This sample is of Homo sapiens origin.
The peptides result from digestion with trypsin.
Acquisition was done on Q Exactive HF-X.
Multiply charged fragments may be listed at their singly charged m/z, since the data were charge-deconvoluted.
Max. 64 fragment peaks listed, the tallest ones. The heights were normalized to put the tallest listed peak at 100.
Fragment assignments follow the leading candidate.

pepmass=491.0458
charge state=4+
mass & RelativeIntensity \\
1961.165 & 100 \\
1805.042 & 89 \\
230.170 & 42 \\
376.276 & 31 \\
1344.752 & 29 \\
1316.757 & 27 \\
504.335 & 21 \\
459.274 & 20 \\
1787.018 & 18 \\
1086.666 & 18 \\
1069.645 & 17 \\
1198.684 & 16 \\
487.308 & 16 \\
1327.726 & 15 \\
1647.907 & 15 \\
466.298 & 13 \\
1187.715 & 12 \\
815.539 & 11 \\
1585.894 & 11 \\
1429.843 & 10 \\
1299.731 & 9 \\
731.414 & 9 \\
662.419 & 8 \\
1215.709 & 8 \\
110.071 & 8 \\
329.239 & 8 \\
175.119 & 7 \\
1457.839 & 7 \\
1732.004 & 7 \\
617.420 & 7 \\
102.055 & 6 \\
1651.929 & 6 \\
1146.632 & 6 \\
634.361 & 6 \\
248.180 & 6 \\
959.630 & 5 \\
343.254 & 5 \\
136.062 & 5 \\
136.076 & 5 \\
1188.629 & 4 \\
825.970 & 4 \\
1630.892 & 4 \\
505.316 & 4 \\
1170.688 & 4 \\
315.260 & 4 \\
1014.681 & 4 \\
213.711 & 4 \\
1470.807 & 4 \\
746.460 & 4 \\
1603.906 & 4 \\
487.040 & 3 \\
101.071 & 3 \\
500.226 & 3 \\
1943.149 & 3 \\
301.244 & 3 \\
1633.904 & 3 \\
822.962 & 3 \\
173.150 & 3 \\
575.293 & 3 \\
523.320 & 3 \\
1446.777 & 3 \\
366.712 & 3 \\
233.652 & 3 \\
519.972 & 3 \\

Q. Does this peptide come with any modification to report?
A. Yes. Modification entry: a TMT 6/10/11-plex tag on the N-terminus, a TMT 6/10/11-plex tag on K2 and a TMT 6/10/11-plex tag on K10.

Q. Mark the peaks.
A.
ion	m/z
y1	376.276
y2	504.335
y3	617.420
y4	746.460
y7	1146.632
b1	343.254
b3	815.539
b5	1086.666
b6	1215.709
b7	1344.752
b8	1457.839
b9	1585.894
y2-NH3	487.308
b5-NH3	1069.645
b6-NH3	1198.684
b7-NH3	1327.726
a1	315.260
a6	1187.715
a7	1316.757
a8	1429.843
prec	1961.165
immonium Q	101.071
immonium E	102.055
cleaved tag	230.170

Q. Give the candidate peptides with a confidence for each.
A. (+229.16)-IK(+229.16)DRDEEIQK(+229.16)
Assignment confidence: 0.99

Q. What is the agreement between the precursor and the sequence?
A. A theoretical m/z of 491.0463 puts the error at -1.1 ppm.